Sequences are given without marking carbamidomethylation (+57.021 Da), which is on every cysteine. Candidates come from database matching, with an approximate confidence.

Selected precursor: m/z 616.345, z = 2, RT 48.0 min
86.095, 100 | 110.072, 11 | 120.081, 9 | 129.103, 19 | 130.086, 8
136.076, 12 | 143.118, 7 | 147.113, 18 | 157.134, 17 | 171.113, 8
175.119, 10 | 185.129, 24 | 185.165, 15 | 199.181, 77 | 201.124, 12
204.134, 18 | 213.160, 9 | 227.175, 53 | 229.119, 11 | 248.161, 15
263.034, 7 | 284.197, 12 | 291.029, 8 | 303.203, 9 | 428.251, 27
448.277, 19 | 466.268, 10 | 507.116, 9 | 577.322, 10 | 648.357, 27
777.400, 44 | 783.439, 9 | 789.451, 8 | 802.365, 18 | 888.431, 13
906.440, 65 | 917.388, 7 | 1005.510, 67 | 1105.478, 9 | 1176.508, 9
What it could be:
- LLVEEAESITK (99%)
PTMs: none
Matched intensity: 69%
Bond coverage: 8 of 10
Precursor neutral mass: 1230.675 Da
Order taken from the database: S8-I9
Fragment assignments:
ion	m/z
imm L/I	86.10
y1-H2O	129.10
y1-NH3	130.09
y1	147.11
int LV-CO	185.17
a2	199.18
int SI	201.12
int LV	213.16
b2	227.18
int VE	229.12
y2	248.16
y4	448.28
y5	577.32
y6	648.36
y7	777.40
y8-H2O	888.43
y8	906.44
y9	1005.51

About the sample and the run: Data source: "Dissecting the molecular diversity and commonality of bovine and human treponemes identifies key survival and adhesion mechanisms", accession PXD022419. Conditions of this sample: organism: Treponema phagedenis; material: cell pellet. Enzyme used for proteolysis: trypsin. The mass spectrometer used for acquisition was Q Exactive.